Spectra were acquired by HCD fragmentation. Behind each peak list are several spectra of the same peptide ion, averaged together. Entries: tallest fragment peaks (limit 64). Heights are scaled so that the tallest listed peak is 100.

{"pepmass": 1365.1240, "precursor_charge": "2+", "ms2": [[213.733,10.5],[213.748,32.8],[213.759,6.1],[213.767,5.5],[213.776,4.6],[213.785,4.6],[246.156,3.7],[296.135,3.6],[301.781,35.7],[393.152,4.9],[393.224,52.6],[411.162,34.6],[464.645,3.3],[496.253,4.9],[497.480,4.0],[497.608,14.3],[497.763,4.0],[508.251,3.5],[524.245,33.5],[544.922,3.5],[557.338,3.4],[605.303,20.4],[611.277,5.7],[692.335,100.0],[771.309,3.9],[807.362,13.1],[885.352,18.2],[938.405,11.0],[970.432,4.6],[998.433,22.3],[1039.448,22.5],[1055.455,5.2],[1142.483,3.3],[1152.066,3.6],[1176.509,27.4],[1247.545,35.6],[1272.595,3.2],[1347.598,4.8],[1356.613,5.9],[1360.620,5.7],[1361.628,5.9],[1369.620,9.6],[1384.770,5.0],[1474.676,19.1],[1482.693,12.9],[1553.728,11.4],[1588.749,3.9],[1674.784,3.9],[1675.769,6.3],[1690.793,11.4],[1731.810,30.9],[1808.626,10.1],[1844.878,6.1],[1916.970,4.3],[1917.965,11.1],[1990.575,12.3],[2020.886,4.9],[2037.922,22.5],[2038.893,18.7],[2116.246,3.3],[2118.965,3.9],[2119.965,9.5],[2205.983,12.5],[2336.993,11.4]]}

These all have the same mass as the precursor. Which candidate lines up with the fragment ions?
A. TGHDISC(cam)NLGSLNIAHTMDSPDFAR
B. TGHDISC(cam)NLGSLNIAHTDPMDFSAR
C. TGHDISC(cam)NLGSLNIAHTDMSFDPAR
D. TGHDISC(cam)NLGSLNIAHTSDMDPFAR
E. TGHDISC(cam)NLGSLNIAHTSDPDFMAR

A

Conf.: almost certain
Annotation: 246.16 is y2, 296.14 is b3, 393.15 is b4-H2O, 393.22 is y3, 411.16 is b4, 496.25 is a5, 508.25 is y4, 524.25 is b5, 605.30 is y5, 611.28 is b6, 692.34 is y6, 771.31 is b7, 807.36 is y7, 885.35 is b8, 938.41 is y8, 970.43 is a9, 998.43 is b9, 1039.45 is y9, 1055.46 is b10, 1142.48 is b11, 1176.51 is y10, 1247.55 is y11, 1356.61 is precursor-NH3^2, 1360.62 is y12, 1361.63 is y12 13C, 1369.62 is b13, 1474.68 is y13, 1482.69 is b14, 1553.73 is b15, 1674.78 is y15, 1675.77 is y15 13C, 1690.79 is b16, 1731.81 is y16, 1844.88 is y17, 2020.89 is b19-NH3, 2037.92 is b19, 2038.89 is b19 13C, 2118.97 is y19, 2119.97 is y19 13C, 2205.98 is y20